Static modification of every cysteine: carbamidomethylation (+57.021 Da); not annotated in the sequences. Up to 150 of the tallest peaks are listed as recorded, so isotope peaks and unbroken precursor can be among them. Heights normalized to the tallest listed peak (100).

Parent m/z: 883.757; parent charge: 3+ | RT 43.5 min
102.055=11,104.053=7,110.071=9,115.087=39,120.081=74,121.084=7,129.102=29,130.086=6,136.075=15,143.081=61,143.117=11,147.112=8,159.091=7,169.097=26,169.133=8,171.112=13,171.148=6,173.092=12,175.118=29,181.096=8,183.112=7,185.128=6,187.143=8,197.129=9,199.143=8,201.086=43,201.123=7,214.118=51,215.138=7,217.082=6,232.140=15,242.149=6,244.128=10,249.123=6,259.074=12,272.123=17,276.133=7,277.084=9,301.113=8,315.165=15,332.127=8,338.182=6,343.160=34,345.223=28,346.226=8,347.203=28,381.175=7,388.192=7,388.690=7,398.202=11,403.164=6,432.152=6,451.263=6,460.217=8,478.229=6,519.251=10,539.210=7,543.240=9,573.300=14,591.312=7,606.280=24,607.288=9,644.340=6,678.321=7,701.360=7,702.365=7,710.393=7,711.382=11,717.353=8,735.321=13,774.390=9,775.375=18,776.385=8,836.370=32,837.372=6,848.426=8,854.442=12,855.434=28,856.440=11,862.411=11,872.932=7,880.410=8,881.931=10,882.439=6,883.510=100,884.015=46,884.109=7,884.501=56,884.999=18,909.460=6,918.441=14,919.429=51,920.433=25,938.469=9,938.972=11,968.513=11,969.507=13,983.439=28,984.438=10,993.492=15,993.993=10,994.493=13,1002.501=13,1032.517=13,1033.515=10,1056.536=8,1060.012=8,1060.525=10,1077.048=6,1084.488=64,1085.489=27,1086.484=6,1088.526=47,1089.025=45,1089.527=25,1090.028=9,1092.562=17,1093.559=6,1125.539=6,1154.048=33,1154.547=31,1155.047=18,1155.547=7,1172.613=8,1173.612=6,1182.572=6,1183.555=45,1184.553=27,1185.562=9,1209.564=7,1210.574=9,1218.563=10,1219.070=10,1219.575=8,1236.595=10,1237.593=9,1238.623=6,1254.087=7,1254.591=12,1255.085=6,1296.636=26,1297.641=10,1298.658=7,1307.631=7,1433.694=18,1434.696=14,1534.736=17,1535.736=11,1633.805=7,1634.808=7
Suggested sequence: AAAEMGEQLDVTHLVTFTQ[Deamidated]SGDTAR
Posterior probability: 99%
Molecular formula: C111H177N31O42S
Share of listed intensity explained: 52%
Residues the ladder does not order: E7-D10, G21-D22, T23-A24
Fragment annotation: immonium E 102.06 | immonium M 104.05 | immonium H 110.07 | a(2) 115.09 | immonium F 120.08 | immonium F isotope 121.08 | b(2) 143.08 | internal TA 173.09 | y(1) 175.12 | internal VT-H2O 183.11 | internal AE 201.09 | internal VT 201.12 | b(3) 214.12 | internal Q[Deamidated]S 217.08 | internal QL 242.15 | internal TF 249.12 | internal AAE 272.12 | a(4) 315.17 | internal AEM 332.13 | internal VTH 338.18 | b(4) 343.16 | y(3) 347.20 | internal AAEM 403.16 | internal VTHL 451.26 | y(5) 519.25 | y(6) 606.28 | y(6) isotope 607.29 | y(13)(2+) 717.35 | y(7) 735.32 | y(8) 836.37 | y(8) isotope 837.37 | y(9) 983.44 | y(9) isotope 984.44 | y(19)(2+) 1060.01 | y(10) 1084.49 | y(10) isotope 1085.49 | y(10) 2nd isotope 1086.48 | y(20)(2+) 1088.53 | y(20)(2+) isotope 1089.03 | y(20)(2+) 2nd isotope 1089.53 | y(20)(2+) 3rd isotope 1090.03 | y(21)(2+) 1154.05 | y(21)(2+) isotope 1154.55 | y(21)(2+) 2nd isotope 1155.05 | y(21)(2+) 3rd isotope 1155.55 | y(11) 1183.56 | y(11) isotope 1184.55 | y(11) 2nd isotope 1185.56 | y(22)-H2O(2+) 1209.56 | y(22)(2+) 1218.56 | y(22)(2+) isotope 1219.07 | y(22)(2+) 2nd isotope 1219.58 | y(23)(2+) 1254.09 | y(23)(2+) isotope 1254.59 | y(23)(2+) 2nd isotope 1255.09 | y(12) 1296.64 | y(12) isotope 1297.64 | y(13) 1433.69 | y(13) isotope 1434.70 | y(14) 1534.74 | y(14) isotope 1535.74 | y(15) 1633.81 | y(15) isotope 1634.81

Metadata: Sample conditions: organism: Homo sapiens; material: ancient dental calculus; protein fraction: insoluble (GuHCl). Digestion protease: trypsin.